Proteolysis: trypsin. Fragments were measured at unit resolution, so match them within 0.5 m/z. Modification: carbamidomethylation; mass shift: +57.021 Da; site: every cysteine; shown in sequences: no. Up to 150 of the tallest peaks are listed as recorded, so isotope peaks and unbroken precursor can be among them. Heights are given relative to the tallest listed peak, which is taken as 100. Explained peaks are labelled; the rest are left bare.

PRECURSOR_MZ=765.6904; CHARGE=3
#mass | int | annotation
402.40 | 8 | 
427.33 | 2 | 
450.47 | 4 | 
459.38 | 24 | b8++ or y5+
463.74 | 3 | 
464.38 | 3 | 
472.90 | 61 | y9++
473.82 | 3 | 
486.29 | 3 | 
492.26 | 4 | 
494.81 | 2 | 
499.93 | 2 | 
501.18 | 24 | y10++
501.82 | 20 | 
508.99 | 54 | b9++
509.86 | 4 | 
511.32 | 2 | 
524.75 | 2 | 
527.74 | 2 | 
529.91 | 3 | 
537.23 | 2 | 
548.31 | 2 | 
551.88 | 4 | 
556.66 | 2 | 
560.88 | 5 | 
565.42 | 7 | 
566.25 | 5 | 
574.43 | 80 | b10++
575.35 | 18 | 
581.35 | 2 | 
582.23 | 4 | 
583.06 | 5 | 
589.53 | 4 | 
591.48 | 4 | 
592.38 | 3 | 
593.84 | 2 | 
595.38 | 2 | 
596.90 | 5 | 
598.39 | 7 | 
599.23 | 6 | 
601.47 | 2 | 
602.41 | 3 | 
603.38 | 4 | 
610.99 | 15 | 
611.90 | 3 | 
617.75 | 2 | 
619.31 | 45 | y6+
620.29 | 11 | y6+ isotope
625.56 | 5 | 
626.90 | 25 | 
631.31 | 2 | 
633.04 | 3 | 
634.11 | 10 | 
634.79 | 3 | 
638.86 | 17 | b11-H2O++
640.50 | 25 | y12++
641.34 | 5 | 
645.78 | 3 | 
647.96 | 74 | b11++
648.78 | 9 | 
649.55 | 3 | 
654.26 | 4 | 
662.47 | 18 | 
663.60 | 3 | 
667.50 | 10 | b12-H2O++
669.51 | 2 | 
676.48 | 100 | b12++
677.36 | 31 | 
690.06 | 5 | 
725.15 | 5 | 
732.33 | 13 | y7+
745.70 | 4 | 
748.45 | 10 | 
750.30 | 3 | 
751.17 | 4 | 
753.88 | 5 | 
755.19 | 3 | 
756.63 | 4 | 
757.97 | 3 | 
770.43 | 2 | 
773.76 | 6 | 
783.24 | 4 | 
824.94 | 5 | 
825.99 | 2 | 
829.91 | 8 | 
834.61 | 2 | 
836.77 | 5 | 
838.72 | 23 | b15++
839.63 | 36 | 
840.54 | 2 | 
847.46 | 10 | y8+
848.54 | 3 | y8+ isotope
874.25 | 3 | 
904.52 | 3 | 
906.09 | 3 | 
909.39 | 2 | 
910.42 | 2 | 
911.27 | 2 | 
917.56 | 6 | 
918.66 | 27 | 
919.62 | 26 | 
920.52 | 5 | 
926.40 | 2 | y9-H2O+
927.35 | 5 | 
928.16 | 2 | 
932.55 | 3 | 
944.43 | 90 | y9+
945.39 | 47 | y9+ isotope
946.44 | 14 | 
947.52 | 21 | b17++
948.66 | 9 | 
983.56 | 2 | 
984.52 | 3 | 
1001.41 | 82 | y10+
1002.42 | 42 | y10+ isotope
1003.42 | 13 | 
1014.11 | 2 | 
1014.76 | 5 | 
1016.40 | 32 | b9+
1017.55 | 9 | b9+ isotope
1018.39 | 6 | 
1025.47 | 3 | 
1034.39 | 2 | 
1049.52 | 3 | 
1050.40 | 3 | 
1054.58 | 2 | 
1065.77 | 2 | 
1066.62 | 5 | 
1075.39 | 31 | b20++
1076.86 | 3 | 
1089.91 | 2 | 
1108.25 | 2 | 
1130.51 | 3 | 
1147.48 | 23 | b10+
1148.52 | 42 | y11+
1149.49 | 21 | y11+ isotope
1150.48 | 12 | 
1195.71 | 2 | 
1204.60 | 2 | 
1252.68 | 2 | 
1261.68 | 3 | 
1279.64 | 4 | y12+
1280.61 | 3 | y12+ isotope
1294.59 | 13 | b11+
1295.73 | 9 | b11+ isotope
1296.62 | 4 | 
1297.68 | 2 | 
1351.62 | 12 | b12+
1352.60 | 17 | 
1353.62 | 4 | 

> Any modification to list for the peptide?
No.

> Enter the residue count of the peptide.
21 residues in total.

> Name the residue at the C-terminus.
That is lysine (K).

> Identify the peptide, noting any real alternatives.
1. LHGDSPYFVMFGPDICGPGTK | very strong, 99%

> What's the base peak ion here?
mz=676.48; ion=b12++; description=the first 12 residues (LHGDSPYFVMFG), charge 2+